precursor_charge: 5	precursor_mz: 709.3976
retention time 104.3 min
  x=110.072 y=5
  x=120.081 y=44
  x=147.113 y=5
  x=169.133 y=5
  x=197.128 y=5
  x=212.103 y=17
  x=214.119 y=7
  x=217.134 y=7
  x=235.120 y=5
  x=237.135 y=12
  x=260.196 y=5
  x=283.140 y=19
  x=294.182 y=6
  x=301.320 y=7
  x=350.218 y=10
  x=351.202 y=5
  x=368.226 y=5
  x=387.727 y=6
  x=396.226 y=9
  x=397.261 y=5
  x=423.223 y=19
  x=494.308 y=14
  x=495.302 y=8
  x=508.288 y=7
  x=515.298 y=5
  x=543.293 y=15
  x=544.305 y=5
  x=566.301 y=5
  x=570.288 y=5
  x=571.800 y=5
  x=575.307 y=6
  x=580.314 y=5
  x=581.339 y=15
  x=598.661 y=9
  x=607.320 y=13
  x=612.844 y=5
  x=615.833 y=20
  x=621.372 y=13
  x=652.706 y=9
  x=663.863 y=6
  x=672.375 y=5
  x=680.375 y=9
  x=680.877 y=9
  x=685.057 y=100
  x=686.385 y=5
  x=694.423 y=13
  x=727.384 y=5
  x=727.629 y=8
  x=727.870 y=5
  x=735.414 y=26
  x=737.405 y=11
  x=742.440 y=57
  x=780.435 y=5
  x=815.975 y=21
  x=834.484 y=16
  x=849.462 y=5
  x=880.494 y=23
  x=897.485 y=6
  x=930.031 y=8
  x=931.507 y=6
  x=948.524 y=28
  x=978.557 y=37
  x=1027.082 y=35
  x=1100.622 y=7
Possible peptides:
1. VHLTGINVNPNALFPPVEFPAPRGTPLISPHIK | secure
Chemical formula: C166H260N44O42
Precursor mass error: -1.3 ppm
Measured neutral mass: 3541.952 Da
Order not fixed by the main ion series: V1-H2, T4-G5, P10-N11, P20-L27, P30-H31
Fragment assignments:
  x=110.072 y=5 imm H
  x=120.081 y=44 imm F
  x=147.113 y=5 y1
  x=169.133 y=5 int(PV-CO)
  x=197.128 y=5 int(PV)
  x=212.103 y=17 int(NP)
  x=214.119 y=7 int(NV)
  x=217.134 y=7 b4-H2O++
  x=235.120 y=5 int(PH)
  x=237.135 y=12 b2
  x=260.196 y=5 y2
  x=283.140 y=19 int(PNA)
  x=294.182 y=6 int(PPV)
  x=301.320 y=7 unassigned
  x=350.218 y=10 b3
  x=351.202 y=5 unassigned
  x=368.226 y=5 unassigned
  x=387.727 y=6 unassigned
  x=396.226 y=9 int(PNAL)
  x=397.261 y=5 unassigned
  x=423.223 y=19 int(PPVE)
  x=494.308 y=14 y4
  x=495.302 y=8 unassigned
  x=508.288 y=7 b5
  x=515.298 y=5 unassigned
  x=543.293 y=15 int(PNALF)
  x=544.305 y=5 unassigned
  x=566.301 y=5 unassigned
  x=570.288 y=5 int(PPVEF)
  x=571.800 y=5 b11-NH3++
  x=575.307 y=6 unassigned
  x=580.314 y=5 b11++
  x=581.339 y=15 y5
  x=598.661 y=9 unassigned
  x=607.320 y=13 b12-NH3++
  x=612.844 y=5 unassigned
  x=615.833 y=20 b12++
  x=621.372 y=13 b6
  x=652.706 y=9 y18+++
  x=663.863 y=6 b13-NH3++
  x=672.375 y=5 b13++
  x=680.375 y=9 unassigned
  x=680.877 y=9 unassigned
  x=685.057 y=100 y19+++
  x=686.385 y=5 unassigned
  x=694.423 y=13 y6
  x=727.384 y=5 unassigned
  x=727.629 y=8 unassigned
  x=727.870 y=5 unassigned
  x=735.414 y=26 b7
  x=737.405 y=11 unassigned
  x=742.440 y=57 y14++
  x=780.435 y=5 unassigned
  x=815.975 y=21 y15++
  x=834.484 y=16 b8
  x=849.462 y=5 unassigned
  x=880.494 y=23 y16++
  x=897.485 y=6 unassigned
  x=930.031 y=8 y17++
  x=931.507 y=6 b9-NH3
  x=948.524 y=28 b9
  x=978.557 y=37 y18++
  x=1027.082 y=35 y19++
  x=1100.622 y=7 y20++

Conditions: Sample origin: Mus musculus. Sample conditions: strain: C57BL/10J; extract: SDS lysate, MED FASP LysC and trypsin digest. Protein digestion was performed with trypsin. Tandem mass spectra were obtained on Q Exactive HF by means of HCD fragmentation.